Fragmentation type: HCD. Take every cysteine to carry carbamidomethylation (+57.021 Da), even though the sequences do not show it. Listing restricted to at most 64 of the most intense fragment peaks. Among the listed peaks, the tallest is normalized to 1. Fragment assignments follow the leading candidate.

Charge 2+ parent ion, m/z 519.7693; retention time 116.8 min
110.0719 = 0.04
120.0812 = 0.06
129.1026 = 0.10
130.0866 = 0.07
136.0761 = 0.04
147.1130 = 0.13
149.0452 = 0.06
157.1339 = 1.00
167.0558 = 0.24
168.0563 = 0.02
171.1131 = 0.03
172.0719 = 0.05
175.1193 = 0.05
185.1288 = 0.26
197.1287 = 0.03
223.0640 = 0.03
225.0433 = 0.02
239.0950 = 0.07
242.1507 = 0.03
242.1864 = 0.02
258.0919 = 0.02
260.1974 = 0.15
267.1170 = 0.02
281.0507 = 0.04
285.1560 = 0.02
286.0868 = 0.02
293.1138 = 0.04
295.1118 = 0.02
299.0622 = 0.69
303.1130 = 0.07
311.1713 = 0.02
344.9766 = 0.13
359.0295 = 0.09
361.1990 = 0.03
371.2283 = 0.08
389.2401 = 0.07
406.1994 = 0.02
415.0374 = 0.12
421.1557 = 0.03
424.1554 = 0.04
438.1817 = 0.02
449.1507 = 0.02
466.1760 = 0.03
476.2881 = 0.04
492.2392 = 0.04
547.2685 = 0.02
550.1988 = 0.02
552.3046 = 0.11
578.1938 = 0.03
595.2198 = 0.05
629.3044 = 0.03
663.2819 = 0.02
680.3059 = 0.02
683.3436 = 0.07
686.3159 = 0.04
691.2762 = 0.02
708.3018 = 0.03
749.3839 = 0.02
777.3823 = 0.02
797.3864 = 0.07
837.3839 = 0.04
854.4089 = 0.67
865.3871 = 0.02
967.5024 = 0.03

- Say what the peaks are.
  y1+ +K: 147.1130
y2+ +L: 260.1974
y3+ +E: 389.2401
y4+ +Y: 552.3046
y5+ +M: 683.3436
y6+ +N: 797.3864
y7+ +G: 854.4089
y8+ +L: 967.5024
b2+ +AL: 185.1288
b3+ +G: 242.1507
y1-H2O+: 129.1026
y1-NH3+: 130.0866
y2-H2O+: 242.1864
y3-H2O+: 371.2283
y7-NH3+: 837.3839
a2+: 157.1339
int(LG): 171.1131
int(GN): 172.0719
int(MY-CO): 267.1170
int(LGN): 285.1560
int(YE): 293.1138
int(MY): 295.1118
int(GNM): 303.1130
int(YEL): 406.1994
int(MYE): 424.1554
int(GNMY): 466.1760
immonium Y: 136.0761

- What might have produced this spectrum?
  ALGNMYELK (confidence 99%)

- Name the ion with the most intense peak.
  The ion a2+ accounts for m/z 157.1339: the first 2 residues (AL), charge 1+, minus CO.

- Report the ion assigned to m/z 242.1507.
  The ion b3+ gives the peak at m/z 242.1507; it corresponds to the first 3 residues (ALG), charge 1+.

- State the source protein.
  Poly [ADP-ribose] polymerase 1 (PARP1, P09874), residues 925 to 933.

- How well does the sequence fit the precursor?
  theoretical_mz=519.7681; error=+2.4 ppm.